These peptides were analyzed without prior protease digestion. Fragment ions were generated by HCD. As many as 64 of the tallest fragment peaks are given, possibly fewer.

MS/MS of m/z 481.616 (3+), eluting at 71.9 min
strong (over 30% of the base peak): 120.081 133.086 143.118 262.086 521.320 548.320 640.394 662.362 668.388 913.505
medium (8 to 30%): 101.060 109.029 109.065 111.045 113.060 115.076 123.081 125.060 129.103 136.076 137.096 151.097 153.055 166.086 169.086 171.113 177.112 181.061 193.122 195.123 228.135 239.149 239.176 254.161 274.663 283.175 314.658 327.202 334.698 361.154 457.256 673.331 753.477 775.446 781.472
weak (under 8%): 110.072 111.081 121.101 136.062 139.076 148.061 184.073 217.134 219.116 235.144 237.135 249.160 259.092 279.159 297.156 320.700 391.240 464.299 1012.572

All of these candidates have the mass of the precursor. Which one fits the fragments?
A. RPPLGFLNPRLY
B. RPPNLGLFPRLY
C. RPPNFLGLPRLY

Answer: A, RPPLGFLNPRLY.

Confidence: 99%
Ion assignments: Imm-F 120.081, Imm-Y 136.076, b2-NH3 237.135, b2 254.161, y4²⁺ 274.663, b6²⁺ 334.698, b7²⁺ 391.240, b4 464.299, b5 521.320, y4 548.320, a6 640.394, y5 662.362, b6 668.388, a7 753.477, y6 775.446, b7 781.472